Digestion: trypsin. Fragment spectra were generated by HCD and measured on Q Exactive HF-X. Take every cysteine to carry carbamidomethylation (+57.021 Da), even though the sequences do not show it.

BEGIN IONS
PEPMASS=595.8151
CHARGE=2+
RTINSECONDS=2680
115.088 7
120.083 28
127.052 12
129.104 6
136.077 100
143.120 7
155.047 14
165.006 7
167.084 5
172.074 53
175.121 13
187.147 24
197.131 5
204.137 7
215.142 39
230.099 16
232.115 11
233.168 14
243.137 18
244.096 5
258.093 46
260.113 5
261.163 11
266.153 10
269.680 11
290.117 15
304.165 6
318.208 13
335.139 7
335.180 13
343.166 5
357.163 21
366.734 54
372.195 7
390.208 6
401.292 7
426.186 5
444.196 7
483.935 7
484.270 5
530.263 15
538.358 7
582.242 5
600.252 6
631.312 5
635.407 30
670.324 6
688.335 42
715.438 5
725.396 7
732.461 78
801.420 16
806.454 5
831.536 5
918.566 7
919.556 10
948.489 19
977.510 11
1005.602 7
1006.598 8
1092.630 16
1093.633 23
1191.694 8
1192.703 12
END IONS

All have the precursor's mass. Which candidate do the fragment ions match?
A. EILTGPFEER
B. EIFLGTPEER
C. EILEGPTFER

Answer B: EIFLGTPEER. Looking at matched b and y ions, we get 4 for A, 9 for B and 4 for C.

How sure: 0.99
Ions assigned: 175.121 = y1, 304.165 = y2, 530.263 = y4, 631.312 = y5, 688.335 = y6, 801.420 = y7, 948.489 = y8, 243.137 = b2, 390.208 = b3, 670.324 = y6-H2O, 372.195 = b3-H2O, 215.142 = a2, 120.083 = F immonium
Probably mixed in: GNYPCVSSSVPPHLLR (3+, m/z 594.98): 172.074 = b2, 335.139 = b3, 401.292 = y3, 635.407 = y5, 732.461 = y6, 831.536 = y7, 918.566 = y8, 1005.602 = y9, 1092.630 = y10, 1191.694 = y11